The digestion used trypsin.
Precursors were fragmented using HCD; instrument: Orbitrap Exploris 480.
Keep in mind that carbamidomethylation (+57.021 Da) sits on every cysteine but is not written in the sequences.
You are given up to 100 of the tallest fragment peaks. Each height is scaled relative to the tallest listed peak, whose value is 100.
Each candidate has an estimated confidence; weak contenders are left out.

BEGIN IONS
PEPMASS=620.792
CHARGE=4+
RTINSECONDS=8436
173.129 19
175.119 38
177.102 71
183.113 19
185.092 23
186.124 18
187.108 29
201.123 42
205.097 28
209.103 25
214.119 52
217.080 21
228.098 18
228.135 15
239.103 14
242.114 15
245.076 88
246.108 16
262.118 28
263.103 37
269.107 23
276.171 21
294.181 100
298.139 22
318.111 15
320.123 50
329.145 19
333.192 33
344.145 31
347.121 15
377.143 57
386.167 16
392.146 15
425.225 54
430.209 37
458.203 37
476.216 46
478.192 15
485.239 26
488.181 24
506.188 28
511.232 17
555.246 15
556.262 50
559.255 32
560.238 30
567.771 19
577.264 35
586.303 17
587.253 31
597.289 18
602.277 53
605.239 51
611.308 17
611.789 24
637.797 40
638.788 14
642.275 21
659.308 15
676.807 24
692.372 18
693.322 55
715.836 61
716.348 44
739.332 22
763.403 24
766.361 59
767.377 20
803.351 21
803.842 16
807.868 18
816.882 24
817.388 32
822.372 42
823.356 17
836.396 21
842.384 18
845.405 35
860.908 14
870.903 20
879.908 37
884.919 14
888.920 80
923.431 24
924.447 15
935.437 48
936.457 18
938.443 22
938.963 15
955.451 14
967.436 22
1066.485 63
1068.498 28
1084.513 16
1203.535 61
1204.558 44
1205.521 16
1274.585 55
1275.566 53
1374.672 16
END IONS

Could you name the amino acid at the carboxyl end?
K, lysine.

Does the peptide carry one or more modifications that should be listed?
No, none to report.

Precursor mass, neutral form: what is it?
By the relation M = (m/z − 1.00728) × 4, M is 2479.139 Da.

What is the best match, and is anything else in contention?
VGGFDEVSGTTGVAHMLEHMMFK
Conf.: very strong

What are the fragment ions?
y2 294.181
y16 2+ 888.920
y8 1066.485
y9 1203.535
y12 2+ 715.836
y13 2+ 766.361
int. GGFD 377.143
y10 1274.585
y5 693.322
y3 425.225
y9 2+ 602.277
b3 214.119
y4 556.262
int. GFD 320.123
y7 935.437
b5 476.216
y6 822.372
y10 2+ 637.797
b5-H2O 458.203
y16-H2O 2+ 879.908
y15 2+ 845.405
y14 2+ isotope 817.388
b6-H2O 587.253
int. DEV 344.145
int. GGF 262.118
y14 2+ 816.882
y17 2+ 938.443
y15-H2O 2+ 836.396
y2-H2O 276.171
a3 186.124
y14-H2O 2+ 807.868
int. SGT-H2O 228.098
int. HMLE 511.232
int. SGT 246.108
int. FDE 392.146
int. GVA 228.135

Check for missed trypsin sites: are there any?
Zero.

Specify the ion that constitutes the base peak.
The signal at m/z 294.181 is annotated y2: the last 2 residues (FK), charge 1+.

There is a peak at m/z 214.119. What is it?
m/z 214.119, ion b3, the first 3 residues (VGG), charge 1+.